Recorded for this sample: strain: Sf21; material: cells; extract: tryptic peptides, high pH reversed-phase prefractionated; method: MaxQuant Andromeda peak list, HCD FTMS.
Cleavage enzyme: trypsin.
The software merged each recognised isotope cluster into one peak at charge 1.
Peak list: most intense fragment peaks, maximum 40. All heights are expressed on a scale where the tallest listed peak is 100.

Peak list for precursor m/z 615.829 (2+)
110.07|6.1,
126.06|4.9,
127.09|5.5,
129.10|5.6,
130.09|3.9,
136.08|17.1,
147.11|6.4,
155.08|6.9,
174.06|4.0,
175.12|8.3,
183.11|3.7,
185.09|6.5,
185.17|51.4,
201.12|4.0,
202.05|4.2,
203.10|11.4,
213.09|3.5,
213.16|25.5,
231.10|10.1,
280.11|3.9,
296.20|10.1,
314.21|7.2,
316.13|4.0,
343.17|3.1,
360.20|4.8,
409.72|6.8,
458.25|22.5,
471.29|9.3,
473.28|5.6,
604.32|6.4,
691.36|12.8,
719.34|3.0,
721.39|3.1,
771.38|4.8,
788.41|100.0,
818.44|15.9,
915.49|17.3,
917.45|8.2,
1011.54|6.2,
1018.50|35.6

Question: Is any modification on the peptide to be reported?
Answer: Nope.

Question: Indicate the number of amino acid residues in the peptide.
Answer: Its length is 11 residues.

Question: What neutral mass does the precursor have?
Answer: 1229.643 Da = 2 × (m/z − 1.00728).

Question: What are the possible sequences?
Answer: LVTEPSMINAR (99%)

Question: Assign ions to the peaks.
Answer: y1 at 175.12; y3 at 360.20; y4 at 473.28; y5 at 604.32; y6 at 691.36; y7 at 788.41; y8 at 917.45; y9 at 1018.50; b2 at 213.16; b3 at 314.21; y3-NH3 at 343.17; y7-NH3 at 771.38; b3-H2O at 296.20; a2 at 185.17; internal VT-H2O at 183.11; internal PS at 185.09; internal VT at 201.12; internal TE-CO at 203.10; internal TE-H2O at 213.09; internal TE at 231.10; internal PSM at 316.13

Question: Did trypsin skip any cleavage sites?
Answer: No site was missed.

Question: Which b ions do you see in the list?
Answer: b2 and b3.